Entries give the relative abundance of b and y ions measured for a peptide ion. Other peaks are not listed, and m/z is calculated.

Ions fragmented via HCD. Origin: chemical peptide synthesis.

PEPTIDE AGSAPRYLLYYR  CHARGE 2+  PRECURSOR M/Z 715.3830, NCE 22
BEGIN PEAKS
175.119 | 100% [y1]
1255.647 | 38% [b11]
572.319 | 34% [y8 2+]
929.520 | 32% [b9]
890.477 | 28% [y6]
1092.584 | 27% [b10]
216.098 | 21% [b3]
338.182 | 20% [y2]
501.246 | 19% [y3]
540.289 | 19% [b6]
628.327 | 17% [b11 2+]
END PEAKS

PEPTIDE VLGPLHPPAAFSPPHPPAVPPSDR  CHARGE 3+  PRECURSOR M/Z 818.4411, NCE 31
BEGIN PEAKS
935.495 | 100% [y9]
468.251 | 81% [y9 2+]
918.973 | 73% [y18 2+]
571.283 | 59% [y5]
617.377 | 47% [b6]
838.442 | 39% [y8]
633.833 | 30% [y12 2+]
175.119 | 21% [y1]
1266.659 | 19% [y12]
1187.657 | 18% [b12]
1518.822 | 13% [b15]
870.447 | 13% [y17 2+]
1072.553 | 10% [y10]
419.725 | 10% [y8 2+]
741.389 | 9% [y7]
759.914 | 9% [b15 2+]
536.780 | 7% [y10 2+]
670.352 | 6% [y6]
1100.625 | 6% [b11]
953.557 | 5% [b10]
474.231 | 5% [y4]
642.859 | 5% [b13 2+]
213.160 | 5% [b2]
987.503 | 4% [y19 2+]
942.020 | 4% [b19 2+]
714.430 | 4% [b7]
286.145 | 4% [y5 2+]
677.349 | 4% [y13 2+]
1353.691 | 3% [y13]
367.234 | 3% [b4]
480.318 | 3% [b5]
270.181 | 2% [b3]
882.520 | 2% [b9]
1121.082 | 2% [y22 2+]
750.883 | 2% [y14 2+]
1500.759 | 2% [y14]
821.920 | 2% [y16 2+]
END PEAKS

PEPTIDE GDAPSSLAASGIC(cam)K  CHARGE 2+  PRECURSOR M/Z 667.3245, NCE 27
BEGIN PEAKS
545.782 | 100% [y11 2+]
706.355 | 31% [y7]
635.318 | 18% [y6]
1090.556 | 17% [y11]
993.503 | 16% [y10]
581.300 | 14% [y12 2+]
906.471 | 14% [y9]
564.281 | 12% [y5]
819.439 | 11% [y8]
307.143 | 10% [y2]
477.249 | 6% [y4]
244.093 | 6% [b3]
638.814 | 5% [y13 2+]
628.294 | 4% [b7]
173.056 | 3% [b2]
341.146 | 2% [b4]
699.331 | 2% [b8]
147.113 | 2% [y1]
420.228 | 2% [y3]
428.178 | 1% [b5]
770.368 | 1% [b9]
857.400 | 1% [b10]
1161.593 | 1% [y12]
515.210 | 1% [b6]
1027.505 | 1% [b12]
1187.536 | 1% [b13]
1276.620 | 1% [y13]
410.223 | 1% [y8 2+]
END PEAKS

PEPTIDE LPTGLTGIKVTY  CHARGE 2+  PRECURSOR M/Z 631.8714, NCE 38
BEGIN PEAKS
283.129 | 100% [y2]
640.366 | 67% [b7]
182.081 | 62% [y1]
369.213 | 58% [b4]
510.292 | 51% [y4]
211.144 | 45% [b2]
1052.599 | 37% [y10]
753.451 | 35% [b8]
781.445 | 33% [y7]
951.551 | 29% [y9]
680.398 | 23% [y6]
575.329 | 17% [y11 2+]
881.545 | 14% [b9]
482.297 | 13% [b5]
312.192 | 13% [b3]
980.614 | 11% [b10]
623.376 | 10% [y5]
1149.651 | 8% [y11]
583.345 | 7% [b6]
382.197 | 6% [y3]
894.529 | 6% [y8]
END PEAKS

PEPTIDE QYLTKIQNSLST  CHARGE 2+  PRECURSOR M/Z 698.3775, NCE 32
BEGIN PEAKS
207.098 | 100% [y2]
292.129 | 60% [b2]
991.542 | 43% [y9]
1104.626 | 43% [y10]
405.213 | 41% [b3]
120.066 | 33% [y1]
890.494 | 19% [y8]
747.440 | 19% [b6]
1076.573 | 13% [b9]
506.261 | 13% [b4]
875.499 | 11% [b7]
649.315 | 8% [y6]
538.790 | 7% [b9 2+]
634.348 | 6% [y11 2+]
634.356 | 6% [b5]
1189.658 | 6% [b10]
762.399 | 5% [y7]
989.541 | 5% [b8]
1267.689 | 5% [y11]
407.214 | 5% [y4]
320.182 | 4% [y3]
638.848 | 4% [b11 2+]
595.332 | 3% [b10 2+]
495.274 | 2% [b8 2+]
END PEAKS

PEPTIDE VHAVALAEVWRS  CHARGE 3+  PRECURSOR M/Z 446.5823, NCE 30
BEGIN PEAKS
448.230 | 100% [y3]
547.299 | 81% [y4]
478.277 | 77% [b5]
676.341 | 59% [y5]
591.361 | 55% [b6]
308.172 | 30% [b3]
747.378 | 28% [y6]
662.398 | 26% [b7]
262.151 | 19% [y2]
407.240 | 19% [b4]
237.135 | 18% [b2]
791.441 | 14% [b8]
274.153 | 8% [y4 2+]
106.050 | 8% [y1]
224.619 | 2% [y3 2+]
331.703 | 1% [b7 2+]
296.184 | 1% [b6 2+]
860.462 | 1% [y7]
239.642 | 1% [b5 2+]
374.193 | 1% [y6 2+]
END PEAKS

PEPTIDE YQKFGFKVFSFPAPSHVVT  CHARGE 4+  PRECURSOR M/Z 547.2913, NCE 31
BEGIN PEAKS
639.346 | 100% [y6]
690.361 | 78% [b11 2+]
292.129 | 60% [b2]
404.222 | 27% [y8 2+]
616.827 | 21% [b10 2+]
807.436 | 18% [y8]
320.177 | 18% [y6 2+]
120.066 | 17% [y1]
110.071 | 16% [imm H]
624.314 | 14% [b5]
710.383 | 14% [y7]
567.293 | 13% [b4]
573.311 | 10% [b9 2+]
771.382 | 10% [b6]
455.261 | 9% [y4]
542.293 | 6% [y5]
420.224 | 6% [b3]
623.654 | 4% [b16 3+]
460.576 | 4% [b11 3+]
499.777 | 3% [b8 2+]
866.448 | 3% [b15 2+]
899.477 | 3% [b7]
998.546 | 3% [b8]
774.406 | 3% [b13 2+]
411.554 | 2% [b10 3+]
1145.614 | 2% [b9]
450.242 | 1% [b7 2+]
656.677 | 1% [b17 3+]
1232.646 | 1% [b10]
492.927 | 1% [b12 3+]
934.978 | 1% [b16 2+]
END PEAKS

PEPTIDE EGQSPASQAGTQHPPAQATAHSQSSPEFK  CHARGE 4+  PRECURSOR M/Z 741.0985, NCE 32
BEGIN PEAKS
841.910 | 100% [y16 2+]
854.077 | 77% [y25 3+]
294.181 | 34% [y2]
798.047 | 26% [y23 3+]
909.431 | 25% [y8]
315.130 | 22% [b3]
822.399 | 21% [y7]
910.440 | 20% [y17 2+]
520.277 | 20% [y4]
726.351 | 19% [y21 3+]
561.609 | 19% [y16 3+]
1089.022 | 18% [y21 2+]
793.384 | 17% [y15 2+]
1053.504 | 17% [y20 2+]
402.162 | 15% [b4]
821.726 | 15% [y24 3+]
523.749 | 15% [y9 2+]
883.088 | 14% [y26 3+]
147.113 | 13% [y1]
1046.490 | 11% [y9]
1196.568 | 11% [y23 2+]
1117.527 | 10% [y10]
607.309 | 10% [y5]
694.341 | 10% [y6]
702.672 | 8% [y20 3+]
455.219 | 7% [y8 2+]
1682.813 | 6% [y16]
1134.523 | 6% [b23 2+]
769.037 | 6% [y22 3+]
1232.086 | 6% [y24 2+]
756.684 | 5% [b23 3+]
640.287 | 5% [b13 2+]
1024.993 | 4% [y19 2+]
1218.575 | 4% [y11]
559.267 | 4% [y10 2+]
187.071 | 4% [b2]
645.310 | 4% [y12 2+]
709.339 | 4% [y13 2+]
1585.760 | 3% [y15]
737.339 | 3% [b15 2+]
END PEAKS

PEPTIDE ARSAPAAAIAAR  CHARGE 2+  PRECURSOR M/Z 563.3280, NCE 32
BEGIN PEAKS
740.441 | 100% [y8]
898.510 | 79% [y10]
175.119 | 76% [y1]
696.379 | 60% [b8]
228.146 | 35% [b2]
370.724 | 33% [y8 2+]
348.693 | 32% [b8 2+]
951.537 | 29% [b11]
811.478 | 29% [y9]
809.463 | 23% [b9]
880.500 | 22% [b10]
405.235 | 20% [b9 2+]
315.178 | 16% [b3]
625.342 | 15% [b7]
572.352 | 14% [y6]
440.754 | 12% [b10 2+]
643.389 | 12% [y7]
386.215 | 10% [b4]
527.809 | 10% [y11 2+]
501.314 | 10% [y5]
317.193 | 9% [y3]
313.174 | 8% [b7 2+]
246.156 | 8% [y2]
430.277 | 6% [y4]
406.243 | 3% [y9 2+]
476.272 | 1% [b11 2+]
END PEAKS

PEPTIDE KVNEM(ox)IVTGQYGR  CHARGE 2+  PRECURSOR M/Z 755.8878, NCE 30
BEGIN PEAKS
780.400 | 100% [y7]
681.331 | 91% [y6]
893.484 | 60% [y8]
1283.605 | 52% [y11]
580.284 | 45% [y5]
1040.519 | 41% [y9]
1382.673 | 27% [y12]
1169.562 | 24% [y10]
731.376 | 22% [b6]
471.256 | 19% [b4]
228.171 | 17% [b2]
395.204 | 15% [y3]
830.444 | 14% [b7]
931.492 | 13% [b8]
175.119 | 12% [y1]
232.140 | 11% [y2]
342.214 | 11% [b3]
618.292 | 9% [b5]
523.262 | 5% [y4]
691.840 | 5% [y12 2+]
642.306 | 5% [y11 2+]
1116.572 | 3% [b10]
END PEAKS

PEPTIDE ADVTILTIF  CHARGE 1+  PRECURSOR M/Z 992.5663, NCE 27
BEGIN PEAKS
500.271 | 100% [b5]
387.187 | 71% [b4]
613.356 | 41% [b6]
714.403 | 36% [b7]
286.140 | 20% [b3]
279.170 | 19% [y2]
827.487 | 13% [b8]
493.302 | 5% [y4]
380.218 | 4% [y3]
166.086 | 3% [y1]
END PEAKS

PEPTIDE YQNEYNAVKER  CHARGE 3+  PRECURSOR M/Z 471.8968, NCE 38
BEGIN PEAKS
716.405 | 100% [y6]
432.257 | 88% [y3]
602.362 | 78% [y5]
879.468 | 75% [y7]
531.325 | 65% [y4]
175.119 | 55% [y1]
304.162 | 37% [y2]
440.238 | 20% [y7 2+]
292.129 | 20% [b2]
1008.511 | 17% [y8]
358.706 | 14% [y6 2+]
301.685 | 9% [y5 2+]
504.759 | 7% [y8 2+]
535.215 | 5% [b4]
1122.554 | 5% [y9]
406.172 | 4% [b3]
266.166 | 3% [y4 2+]
561.781 | 3% [y9 2+]
216.632 | 1% [y3 2+]
END PEAKS

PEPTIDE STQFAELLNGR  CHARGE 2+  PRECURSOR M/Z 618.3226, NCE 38
BEGIN PEAKS
772.431 | 100% [y7]
919.500 | 90% [y8]
572.352 | 65% [y5]
701.394 | 61% [y6]
459.267 | 46% [y4]
232.140 | 41% [y2]
346.183 | 34% [y3]
175.119 | 28% [y1]
189.087 | 20% [b2]
317.146 | 17% [b3]
1047.558 | 15% [y9]
460.253 | 12% [y8 2+]
464.214 | 8% [b4]
535.251 | 1% [b5]
524.283 | 1% [y9 2+]
664.294 | 1% [b6]
END PEAKS

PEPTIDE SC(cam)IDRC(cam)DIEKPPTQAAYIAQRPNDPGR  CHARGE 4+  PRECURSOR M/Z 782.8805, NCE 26
BEGIN PEAKS
329.193 | 100% [y3]
617.987 | 60% [y17 3+]
934.110 | 32% [b24 3+]
926.477 | 22% [y17 2+]
1277.561 | 13% [b10]
877.950 | 11% [y16 2+]
1149.466 | 10% [b9]
687.811 | 10% [b11 2+]
907.340 | 5% [b7]
660.685 | 5% [y18 3+]
1020.424 | 4% [b8]
175.119 | 3% [y1]
639.284 | 3% [b10 2+]
248.070 | 3% [b2]
741.394 | 2% [y20 3+]
585.636 | 2% [y16 3+]
679.352 | 2% [y12 2+]
714.871 | 2% [y13 2+]
829.424 | 2% [y15 2+]
655.316 | 2% [y6]
454.173 | 2% [b7 2+]
736.337 | 1% [b12 2+]
825.402 | 1% [b21 3+]
786.861 | 1% [b13 2+]
921.927 | 1% [b16 2+]
990.524 | 1% [y18 2+]
510.716 | 1% [b8 2+]
632.282 | 1% [b5]
575.237 | 1% [b9 2+]
850.890 | 1% [b14 2+]
505.760 | 1% [y9 2+]
703.699 | 1% [y19 3+]
643.834 | 1% [y11 2+]
361.154 | 1% [b3]
END PEAKS